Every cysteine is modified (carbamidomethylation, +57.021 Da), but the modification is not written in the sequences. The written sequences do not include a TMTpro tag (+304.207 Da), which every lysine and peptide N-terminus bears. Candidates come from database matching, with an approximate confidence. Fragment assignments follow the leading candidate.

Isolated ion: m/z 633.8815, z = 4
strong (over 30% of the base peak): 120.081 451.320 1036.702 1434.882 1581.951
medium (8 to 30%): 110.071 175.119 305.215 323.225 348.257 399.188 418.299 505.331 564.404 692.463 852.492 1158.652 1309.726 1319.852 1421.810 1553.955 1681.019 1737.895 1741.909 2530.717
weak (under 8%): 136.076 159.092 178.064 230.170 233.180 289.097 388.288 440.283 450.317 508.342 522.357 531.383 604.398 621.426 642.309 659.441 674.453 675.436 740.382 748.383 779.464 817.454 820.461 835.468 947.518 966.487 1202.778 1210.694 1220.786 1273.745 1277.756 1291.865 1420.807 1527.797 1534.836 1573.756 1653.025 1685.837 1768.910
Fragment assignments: imm(F) (120.081), int(CQ) (289.097), intact tag (305.215), int(PSVD) (399.188), y(1) (451.320), b(2) (505.331), y(2) (564.404), b(3) (604.398), y(3)-H2O (674.453), y(3)-NH3 (675.436), y(3) (692.463), y(4)-NH3 (835.468), y(4) (852.492), b(4) (1036.702), b(6)-H2O (1202.778), b(6) (1220.786), a(7) (1291.865), b(7) (1319.852), b(8) (1434.882), a(9) (1553.955), b(9) (1581.951), a(10) (1653.025), b(10) (1681.019)
Putative IDs:
#1 SLVKPSVDFVCQLK | secure
Molecular formula: C97[13C]21H197N21[15N]6O30S
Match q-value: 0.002
Protein match: Glutathione S-transferase LANCL1 (Lancl1, Q9QX69)
Species: Rattus norvegicus
Observed mass: 2531.497 Da
Peptide ends: one end was not made by the enzyme

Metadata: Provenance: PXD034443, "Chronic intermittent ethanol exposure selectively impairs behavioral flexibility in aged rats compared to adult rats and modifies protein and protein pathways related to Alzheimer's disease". Source organism: Rattus norvegicus. Sample conditions: material: hippocampus; time: aged (70 weeks old at start); tmt mix: ethanol gavage and water gavage rats; fraction: 20. Digestion was done with trypsin. The peptides were measured on Q Exactive HF.